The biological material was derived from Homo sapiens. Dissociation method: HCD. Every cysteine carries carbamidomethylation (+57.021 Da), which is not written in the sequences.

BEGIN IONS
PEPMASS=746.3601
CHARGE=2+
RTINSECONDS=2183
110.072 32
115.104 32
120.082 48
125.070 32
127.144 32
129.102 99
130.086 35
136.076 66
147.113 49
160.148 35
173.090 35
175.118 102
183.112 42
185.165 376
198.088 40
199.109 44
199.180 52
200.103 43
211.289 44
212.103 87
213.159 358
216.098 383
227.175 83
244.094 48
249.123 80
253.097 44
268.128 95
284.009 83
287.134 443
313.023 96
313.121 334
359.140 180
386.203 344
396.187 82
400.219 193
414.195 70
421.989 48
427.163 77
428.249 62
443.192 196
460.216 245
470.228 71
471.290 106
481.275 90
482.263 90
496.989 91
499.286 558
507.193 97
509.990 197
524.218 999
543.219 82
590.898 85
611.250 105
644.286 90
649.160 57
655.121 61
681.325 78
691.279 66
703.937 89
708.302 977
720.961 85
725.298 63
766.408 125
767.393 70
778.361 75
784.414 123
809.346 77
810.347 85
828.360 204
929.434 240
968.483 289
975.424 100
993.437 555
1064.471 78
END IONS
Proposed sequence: IVSQAPSTPSPNM(ox)F - 0.99
PTMs: oxidation on M13
Elemental formula: C65H102N16O22S
Monoisotopic mass: 1490.7075 Da
Precursor mass error: -1.3 ppm
Matched intensity: 70%
Bond coverage: 9 of 13
Source protein: Cadherin-2 (CDH2, P19022)
Location: 308-321
Precursor neutral mass: 1490.706 Da
Residues whose order the peaks leave open: I1-V2, S3-Q4, P6-S7, M13-F14
Labelled peaks:
y2 313.121
y3 427.163
y4 524.218
y5 611.250
y6 708.302
y7 809.346
y9 993.437
y10 1064.471
b2 213.159
b4 428.249
b5 499.286
b8 784.414
y2-CH4SO 249.123
y4-CH4SO 460.216
y4-NH3 507.193
y6-NH3 691.279
y9-CH4SO 929.434
y9-H2O 975.424
b5-H2O 481.275
b5-NH3 482.263
b8-H2O 766.408
b8-NH3 767.393
a2 185.165
a5 471.290
internal-SQ-H2O 198.088
internal-TP 199.109
internal-QA 200.103
internal-PN 212.103
internal-SQ 216.098
internal-SQA 287.134
internal-PNM(ox) 359.140
internal-VSQA 386.203
internal-PSPN 396.187
internal-PSPNM(ox) 543.219
imm F 120.082